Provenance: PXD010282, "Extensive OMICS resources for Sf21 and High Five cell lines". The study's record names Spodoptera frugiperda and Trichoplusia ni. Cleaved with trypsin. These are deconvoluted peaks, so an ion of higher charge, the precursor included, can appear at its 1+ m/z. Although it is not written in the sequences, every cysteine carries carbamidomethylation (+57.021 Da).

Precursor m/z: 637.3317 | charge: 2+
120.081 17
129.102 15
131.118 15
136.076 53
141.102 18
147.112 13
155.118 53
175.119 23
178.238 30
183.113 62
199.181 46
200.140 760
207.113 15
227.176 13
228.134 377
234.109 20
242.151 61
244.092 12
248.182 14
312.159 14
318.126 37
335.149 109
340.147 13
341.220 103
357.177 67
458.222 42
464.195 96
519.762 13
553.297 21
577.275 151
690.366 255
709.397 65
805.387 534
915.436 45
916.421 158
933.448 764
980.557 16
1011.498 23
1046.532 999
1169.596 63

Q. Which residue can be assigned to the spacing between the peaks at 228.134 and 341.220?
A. The residue matching the gap of 113.086 is leucine or isoleucine (L/I), residue mass 113.084.

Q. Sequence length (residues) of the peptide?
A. Peptide length = 10 residues.

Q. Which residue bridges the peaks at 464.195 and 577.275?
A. The gap is 113.080, which matches leucine or isoleucine (L/I), residue mass 113.084.

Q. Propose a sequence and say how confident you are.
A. NIIQDILECR
Conf.: near certain
Lower-ranked matches: n/a

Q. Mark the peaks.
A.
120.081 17 ?
129.102 15 ?
131.118 15 ?
136.076 53 ?
141.102 18 ?
147.112 13 ?
155.118 53 ?
175.119 23 y1
178.238 30 ?
183.113 62 ?
199.181 46 internal II-CO
200.140 760 a2
207.113 15 ?
227.176 13 internal II
228.134 377 b2
234.109 20 ?
242.151 61 internal IQ
244.092 12 internal QD
248.182 14 ?
312.159 14 ?
318.126 37 y2-NH3
335.149 109 y2
340.147 13 ?
341.220 103 b3
357.177 67 internal IQD
458.222 42 y7-H2O^2
464.195 96 y3
519.762 13 ?
553.297 21 ?
577.275 151 y4
690.366 255 y5
709.397 65 ?
805.387 534 y6
915.436 45 y7-H2O
916.421 158 y7-NH3
933.448 764 y7
980.557 16 ?
1011.498 23 ?
1046.532 999 y8
1169.596 63 ?

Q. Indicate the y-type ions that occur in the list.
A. y1, y2, y3, y4, y5, y6, y7 and y8.

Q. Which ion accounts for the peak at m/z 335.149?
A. The peak at m/z 335.149 comes from y2, that is, the last 2 residues (CR), charge 1+.

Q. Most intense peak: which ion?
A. The signal at m/z 1046.532 corresponds to y8, namely the last 8 residues (IQDILECR), charge 1+.